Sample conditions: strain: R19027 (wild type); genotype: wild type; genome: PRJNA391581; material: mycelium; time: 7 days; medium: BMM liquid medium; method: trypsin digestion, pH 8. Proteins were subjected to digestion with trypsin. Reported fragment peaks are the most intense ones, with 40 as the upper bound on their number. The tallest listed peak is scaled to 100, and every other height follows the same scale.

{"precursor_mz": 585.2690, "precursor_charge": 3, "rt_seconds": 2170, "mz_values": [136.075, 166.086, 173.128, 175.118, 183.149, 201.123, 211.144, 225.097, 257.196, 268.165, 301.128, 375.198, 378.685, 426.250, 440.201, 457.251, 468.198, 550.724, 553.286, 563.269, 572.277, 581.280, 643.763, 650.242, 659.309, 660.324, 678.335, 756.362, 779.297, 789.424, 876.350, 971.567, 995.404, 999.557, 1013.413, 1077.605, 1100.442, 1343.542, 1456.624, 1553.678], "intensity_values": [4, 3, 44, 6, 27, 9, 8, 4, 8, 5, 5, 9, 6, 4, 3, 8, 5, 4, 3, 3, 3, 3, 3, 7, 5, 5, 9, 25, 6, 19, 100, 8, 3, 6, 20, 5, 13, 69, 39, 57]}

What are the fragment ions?
173.128  a2
175.118  y1
183.149  int PL-CO
201.123  b2
211.144  int PL
225.097  int SH
268.165  int PLG
375.198  y3
468.198  int GWSH
550.724  y9^2
643.763  y10^2
678.335  int PLGWSH
779.297  y6
876.350  y7
995.404  y8-H2O
1013.413  y8
1100.442  y9
1343.542  y11
1456.624  y12
1553.678  y13

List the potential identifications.
  TVPLGWSHPEC[Carbamidomethyl]DAER 0.99

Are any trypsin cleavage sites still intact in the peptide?
None.